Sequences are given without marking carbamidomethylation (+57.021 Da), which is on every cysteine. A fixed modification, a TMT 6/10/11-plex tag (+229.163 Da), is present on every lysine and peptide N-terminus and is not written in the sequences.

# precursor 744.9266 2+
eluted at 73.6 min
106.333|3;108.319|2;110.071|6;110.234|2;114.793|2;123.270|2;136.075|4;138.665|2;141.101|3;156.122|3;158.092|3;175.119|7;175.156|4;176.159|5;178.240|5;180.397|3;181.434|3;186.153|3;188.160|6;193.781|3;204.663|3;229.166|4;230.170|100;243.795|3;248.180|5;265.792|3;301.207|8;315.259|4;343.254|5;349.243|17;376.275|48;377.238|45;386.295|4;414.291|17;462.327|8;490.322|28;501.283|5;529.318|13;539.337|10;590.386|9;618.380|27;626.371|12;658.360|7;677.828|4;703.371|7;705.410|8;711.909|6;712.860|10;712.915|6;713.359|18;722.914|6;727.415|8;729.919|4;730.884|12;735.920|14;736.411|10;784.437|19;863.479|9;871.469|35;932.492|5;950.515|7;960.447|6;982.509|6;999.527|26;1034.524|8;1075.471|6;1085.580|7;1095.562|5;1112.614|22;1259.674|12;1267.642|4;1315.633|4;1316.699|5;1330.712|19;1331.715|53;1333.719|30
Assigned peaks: 136.075 (Imm-Y), 230.170 (whole tag), 349.243 (a(1)), 376.275 (y(1)), 377.238 (b(1)), 462.327 (a(2)), 490.322 (b(2)), 539.337 (y(2)), 590.386 (a(3)), 618.380 (b(3)), 626.371 (y(3)), 705.410 (b(4)), 727.415 (y(4)), 735.920 (precursor-H2O^2), 736.411 (precursor-NH3^2), 784.437 (y(5)), 863.479 (b(6)), 871.469 (y(6)), 950.515 (b(7)), 982.509 (y(7)-NH3), 999.527 (y(7)), 1095.562 (b(8)-H2O), 1112.614 (y(8))
Putative peptide: FLQSGTSYK
Match probability: 0.99
Next best: nothing close
Matched intensity: 56%
Bonds covered: 8 of 8
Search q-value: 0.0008
From protein: Trifunctional enzyme subunit beta, mitochondrial (HADHB, A0ABI7XL76)
Observed mass: 1487.839 Da
Order not fixed by the main ion series: none

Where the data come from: Sample source (organism): Felis catus. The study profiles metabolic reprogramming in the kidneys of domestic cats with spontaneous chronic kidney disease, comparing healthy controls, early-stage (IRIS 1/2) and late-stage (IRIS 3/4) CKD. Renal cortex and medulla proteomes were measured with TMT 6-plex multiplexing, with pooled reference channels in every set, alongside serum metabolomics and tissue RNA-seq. The protease used was trypsin. Instrument of acquisition: Orbitrap Fusion Lumos.